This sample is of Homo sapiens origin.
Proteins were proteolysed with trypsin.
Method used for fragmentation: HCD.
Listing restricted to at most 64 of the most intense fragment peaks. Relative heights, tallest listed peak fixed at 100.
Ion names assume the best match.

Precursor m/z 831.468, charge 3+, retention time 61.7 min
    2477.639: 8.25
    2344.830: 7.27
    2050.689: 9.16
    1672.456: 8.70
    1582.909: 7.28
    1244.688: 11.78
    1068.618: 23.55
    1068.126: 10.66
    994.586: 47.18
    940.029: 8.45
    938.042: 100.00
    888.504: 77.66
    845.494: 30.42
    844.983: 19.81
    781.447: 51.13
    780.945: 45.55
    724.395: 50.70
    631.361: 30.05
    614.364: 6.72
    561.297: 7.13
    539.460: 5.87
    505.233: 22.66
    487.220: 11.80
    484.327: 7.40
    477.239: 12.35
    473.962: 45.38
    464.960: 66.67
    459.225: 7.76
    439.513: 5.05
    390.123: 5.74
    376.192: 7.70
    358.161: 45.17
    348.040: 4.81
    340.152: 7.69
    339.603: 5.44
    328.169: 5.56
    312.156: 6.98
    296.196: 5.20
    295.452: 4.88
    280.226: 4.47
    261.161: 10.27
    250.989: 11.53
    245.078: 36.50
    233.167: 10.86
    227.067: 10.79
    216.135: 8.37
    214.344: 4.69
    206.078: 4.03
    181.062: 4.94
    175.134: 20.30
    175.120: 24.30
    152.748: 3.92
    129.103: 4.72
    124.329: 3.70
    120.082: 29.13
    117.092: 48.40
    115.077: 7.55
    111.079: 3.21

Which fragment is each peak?
imm(F) (120.08), y_1+ (175.12), internal-SK (216.14), b_2-H2O+ (227.07), internal-LF-CO (233.17), b_2+ (245.08), internal-LF (261.16), b_3-H2O+ (340.15), b_3+ (358.16), a_4+ (477.24), y_4+ (484.33), b_4-H2O+ (487.22), b_4+ (505.23), y_10++ (631.36), y_11++ (724.40), y_12++ (780.95), y_12++ 13C (781.45), y_13++ (844.98), y_14++ (888.50), y_15++ (938.04), y_16++ (994.59), y_17++ (1068.13), y_17++ 13C (1068.62), y_10-NH3+ (1244.69)

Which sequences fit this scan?
1) EDLFIVSKLWPTFFERPLVR: almost certain

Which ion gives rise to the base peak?
The signal at m/z 938.042 corresponds to y_15++, namely the last 15 residues (VSKLWPTFFERPLVR), charge 2+.

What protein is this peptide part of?
Aldo-keto reductase family 1 member B10 (AKR1B10, O60218), residues 71 to 90.

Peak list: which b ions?
b2, b3 and b4.

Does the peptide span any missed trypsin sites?
1, after K8.